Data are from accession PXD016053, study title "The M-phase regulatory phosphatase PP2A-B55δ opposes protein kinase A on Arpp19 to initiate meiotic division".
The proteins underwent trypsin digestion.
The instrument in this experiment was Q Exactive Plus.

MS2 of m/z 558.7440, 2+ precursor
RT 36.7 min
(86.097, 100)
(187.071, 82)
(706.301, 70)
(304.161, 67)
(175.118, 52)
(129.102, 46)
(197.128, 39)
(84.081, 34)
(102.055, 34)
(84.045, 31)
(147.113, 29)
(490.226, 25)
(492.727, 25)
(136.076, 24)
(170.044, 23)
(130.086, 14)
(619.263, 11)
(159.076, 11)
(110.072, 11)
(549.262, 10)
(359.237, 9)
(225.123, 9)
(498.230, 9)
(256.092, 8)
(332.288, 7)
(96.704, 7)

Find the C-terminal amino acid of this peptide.
Arginine, i.e. R.

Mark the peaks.
- y1+ +R, 175.118
- y2+ +E, 304.161
- y4+ +AD, 490.226
- y5+ +E, 619.263
- y6+ +S, 706.301
- b2+ +[Gln->pyro-Glu]-QI, 225.123
- a1+, 84.045
- a2+, 197.128
- int. GE-CO, 159.076
- int. GE, 187.071
- Imm-L/I, 86.097
- Imm-E, 102.055

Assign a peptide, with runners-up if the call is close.
[Gln->pyro-Glu]-QIGESEADER, probability 99%

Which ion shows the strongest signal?
The annotation at m/z 86.097 is Imm-L/I, which stands for the immonium ion of leucine or isoleucine.